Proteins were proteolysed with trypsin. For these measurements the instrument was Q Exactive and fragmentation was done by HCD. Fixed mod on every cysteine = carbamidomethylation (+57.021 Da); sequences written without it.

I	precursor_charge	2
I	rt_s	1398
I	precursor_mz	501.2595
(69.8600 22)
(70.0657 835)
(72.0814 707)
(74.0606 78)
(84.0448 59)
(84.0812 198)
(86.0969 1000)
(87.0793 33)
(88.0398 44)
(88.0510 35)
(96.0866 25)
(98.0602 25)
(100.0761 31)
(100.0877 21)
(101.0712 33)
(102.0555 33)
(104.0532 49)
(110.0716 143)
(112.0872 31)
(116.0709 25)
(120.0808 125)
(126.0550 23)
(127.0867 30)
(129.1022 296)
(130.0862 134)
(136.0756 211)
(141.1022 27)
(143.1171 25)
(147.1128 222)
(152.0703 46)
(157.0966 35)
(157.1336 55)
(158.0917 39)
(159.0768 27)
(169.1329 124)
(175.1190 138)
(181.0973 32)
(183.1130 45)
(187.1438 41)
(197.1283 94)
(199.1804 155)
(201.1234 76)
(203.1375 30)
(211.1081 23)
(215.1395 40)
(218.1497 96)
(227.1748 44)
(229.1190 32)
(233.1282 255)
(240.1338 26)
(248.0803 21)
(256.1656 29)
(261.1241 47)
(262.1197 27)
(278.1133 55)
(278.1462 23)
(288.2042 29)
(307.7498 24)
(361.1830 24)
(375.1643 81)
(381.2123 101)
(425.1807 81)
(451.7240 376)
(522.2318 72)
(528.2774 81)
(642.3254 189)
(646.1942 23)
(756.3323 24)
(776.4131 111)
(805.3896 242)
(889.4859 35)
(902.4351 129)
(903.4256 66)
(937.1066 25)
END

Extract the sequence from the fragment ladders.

The precursor appears at m/z 501.2595 with charge 2+; its neutral mass is 1000.504 Da.

With water plus a proton (19.018) as the starting point, the y ladder from the C-terminus reads:
y1 147.1128: +128.0950 = K
y2 218.1497: +71.0369 = A
y3 381.2123: +163.0626 = Y
y4 528.2774: +147.0651 = F
y5 642.3254: +114.0480 = N
y6 805.3896: +163.0642 = Y
y7 902.4351: +97.0455 = P
Remaining mass between the last y ion and MH+: 99.08 = V

Assigned peptide VPYNFYAK, theoretical mass 1000.502 Da.

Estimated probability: 99%
Fragment assignments: 70.0657 -> immonium P, 72.0814 -> immonium V, 84.0812 -> immonium K-NH3, 120.0808 -> immonium F, 129.1022 -> y_1-H2O, 130.0862 -> y_1-NH3, 136.0756 -> immonium Y, 147.1128 -> y_1, 169.1329 -> a_2, 197.1283 -> b_2, 201.1234 -> y_2-NH3, 218.1497 -> y_2, 233.1282 -> int(PY-CO), 261.1241 -> int(PY), 262.1197 -> int(NF), 278.1133 -> int(YN), 375.1643 -> int(PYN), 381.2123 -> y_3, 425.1807 -> int(YNF), 451.7240 -> y_7^2, 522.2318 -> int(PYNF), 528.2774 -> y_4, 642.3254 -> y_5, 756.3323 -> int(PYNFYA), 805.3896 -> y_6, 902.4351 -> y_7